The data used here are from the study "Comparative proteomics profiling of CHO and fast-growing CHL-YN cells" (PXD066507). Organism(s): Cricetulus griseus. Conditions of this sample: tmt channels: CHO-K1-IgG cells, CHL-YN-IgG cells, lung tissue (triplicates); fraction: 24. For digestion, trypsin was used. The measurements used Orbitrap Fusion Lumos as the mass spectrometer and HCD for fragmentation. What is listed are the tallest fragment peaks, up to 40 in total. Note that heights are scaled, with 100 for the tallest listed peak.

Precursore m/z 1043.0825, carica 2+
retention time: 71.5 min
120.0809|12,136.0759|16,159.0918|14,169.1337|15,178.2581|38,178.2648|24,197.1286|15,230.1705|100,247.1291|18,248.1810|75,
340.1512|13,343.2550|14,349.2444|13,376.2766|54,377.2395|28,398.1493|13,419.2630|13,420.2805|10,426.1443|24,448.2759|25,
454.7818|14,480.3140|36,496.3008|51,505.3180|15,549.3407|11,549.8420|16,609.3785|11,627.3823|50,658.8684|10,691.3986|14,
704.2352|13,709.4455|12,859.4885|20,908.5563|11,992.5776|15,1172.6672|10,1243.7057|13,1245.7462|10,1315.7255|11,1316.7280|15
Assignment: [TMT6plex]-FAPPQPPEPWSFVK[TMT6plex] (90%)
Theoretical neutral mass: 2084.1501 Da; Error: +0.2 ppm; Backbone bonds with an ion: 6 of 13; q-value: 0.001; Source protein: Carboxylic ester hydrolase (LOC100769145, A0A9J7FJ68); Location: 87-100; Protein's organism: Cricetulus griseus; Precursor neutral mass: 2084.150 Da; Residues the ladder does not order: P3-Q5, P6-E8, P9-W10, S11-V13
Interpreted peaks:
| m/z | ion |
|---|---|
| 120.0809 | Imm-F |
| 159.0918 | Imm-W |
| 230.1705 | intact tag |
| 349.2444 | a1 |
| 376.2766 | y1 |
| 377.2395 | b1 |
| 420.2805 | a2 |
| 448.2759 | b2 |
| 709.4455 | y4 |
| 992.5776 | y6 |
| 1315.7255 | y9 |
| 1316.7280 | y9 13C |